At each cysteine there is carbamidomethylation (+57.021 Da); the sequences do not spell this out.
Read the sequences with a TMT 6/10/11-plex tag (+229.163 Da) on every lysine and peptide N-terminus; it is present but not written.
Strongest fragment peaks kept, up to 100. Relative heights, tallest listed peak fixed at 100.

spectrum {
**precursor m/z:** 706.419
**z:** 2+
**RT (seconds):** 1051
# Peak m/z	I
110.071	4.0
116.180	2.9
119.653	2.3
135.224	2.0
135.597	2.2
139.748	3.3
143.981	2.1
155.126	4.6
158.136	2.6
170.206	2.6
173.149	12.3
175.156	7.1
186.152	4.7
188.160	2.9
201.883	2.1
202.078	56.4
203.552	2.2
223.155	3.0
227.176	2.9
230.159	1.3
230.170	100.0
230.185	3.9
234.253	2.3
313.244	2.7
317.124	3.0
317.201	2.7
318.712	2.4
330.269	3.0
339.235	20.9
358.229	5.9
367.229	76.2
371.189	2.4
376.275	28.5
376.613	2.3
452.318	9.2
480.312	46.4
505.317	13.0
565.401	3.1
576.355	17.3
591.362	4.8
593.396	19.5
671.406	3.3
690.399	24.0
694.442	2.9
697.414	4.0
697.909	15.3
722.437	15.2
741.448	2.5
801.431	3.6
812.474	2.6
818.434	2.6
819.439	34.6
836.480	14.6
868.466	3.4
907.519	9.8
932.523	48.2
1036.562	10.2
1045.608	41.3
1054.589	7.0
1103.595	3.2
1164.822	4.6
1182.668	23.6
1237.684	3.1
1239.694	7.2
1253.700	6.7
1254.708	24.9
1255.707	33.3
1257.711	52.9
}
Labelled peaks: 376.275 y1+, 505.317 y2+, 576.355 y3+, 690.399 y4+, 819.439 y5+, 932.523 y6+, 1045.608 y7+, 367.229 b1+, 480.312 b2+, 593.396 b3+, 722.437 b4+, 836.480 b5+, 907.519 b6+, 1036.562 b7+, 801.431 y5-H2O+, 339.235 a1+, 452.318 a2+, 565.401 a3+, 694.442 a4+, 697.414 precursor-H2O++, 697.909 precursor-NH3++, 227.176 II internal, 110.071 immonium H, 230.170 cleaved tag
Likeliest peptide: HIIENAEK
Confidence: 99%
Monoisotopic mass: 1410.8237 Da
Bonds covered: 7 of 7
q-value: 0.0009
Precursor neutral mass: 1410.823 Da
Cleavage: one end was not made by the enzyme
Residues whose order the peaks leave open: none

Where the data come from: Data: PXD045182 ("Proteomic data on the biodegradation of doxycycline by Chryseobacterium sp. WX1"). The specimen is from Chryseobacterium sp. P567. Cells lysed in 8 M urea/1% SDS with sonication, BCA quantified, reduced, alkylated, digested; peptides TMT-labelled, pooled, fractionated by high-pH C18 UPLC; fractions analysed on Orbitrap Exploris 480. Sample details: strain: WX1; material: cells; time: 24 h; medium: doxycycline degradation medium. Proteins were digested with trypsin. Instrument: Orbitrap Exploris 480, HCD.